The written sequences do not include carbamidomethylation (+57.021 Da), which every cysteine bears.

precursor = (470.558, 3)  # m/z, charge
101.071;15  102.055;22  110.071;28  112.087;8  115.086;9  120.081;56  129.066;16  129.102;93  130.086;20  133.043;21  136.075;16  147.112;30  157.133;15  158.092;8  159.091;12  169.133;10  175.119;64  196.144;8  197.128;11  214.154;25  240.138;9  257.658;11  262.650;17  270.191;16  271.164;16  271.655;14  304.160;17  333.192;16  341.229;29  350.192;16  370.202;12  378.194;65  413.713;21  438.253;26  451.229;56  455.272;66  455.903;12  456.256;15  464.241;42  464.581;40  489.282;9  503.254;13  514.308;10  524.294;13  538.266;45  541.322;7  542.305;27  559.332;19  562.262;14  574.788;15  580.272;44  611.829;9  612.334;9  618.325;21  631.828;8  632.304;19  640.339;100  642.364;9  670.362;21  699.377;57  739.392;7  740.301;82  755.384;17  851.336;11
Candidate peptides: {"RLANSQCEFER": "secure, 99%"}
Modified residues: only the fixed ones
Theoretical neutral mass: 1408.6517 Da
Intensity explained: 40%
Backbone bonds with an ion: 9 of 10
Source protein: Bromodomain-containing protein 7 (Brd7, O88665)
Location: 332-342
Protein's organism: Mus musculus
Precursor neutral mass: 1408.652 Da
Stretches of unproven order: R1-L2
Assignments: 101.071 = imm(Q), 102.055 = imm(E), 112.087 = imm(R-NH3), 120.081 = imm(F), 133.043 = imm(C(cam)), 158.092 = y1-NH3, 175.119 = y1, 262.650 = b5-H2O^2, 270.191 = b2, 271.655 = b5^2, 304.160 = y2, 341.229 = b3, 451.229 = y3, 455.272 = b4, 514.308 = a5, 524.294 = b5-H2O, 542.305 = b5, 562.262 = y4-H2O, 580.272 = y4, 642.364 = a6, 670.362 = b6, 740.301 = y5, 851.336 = y6-NH3

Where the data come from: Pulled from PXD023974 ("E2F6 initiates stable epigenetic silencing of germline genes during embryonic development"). Organism: Mus musculus. Conditions of this sample: strain: E14TG2a embryonic stem cells; material: nuclear extract; genotype: 3xHA-E2F6 expressing; treatment: anti-HA immunoprecipitation. Instrument for these spectra: Q Exactive Plus.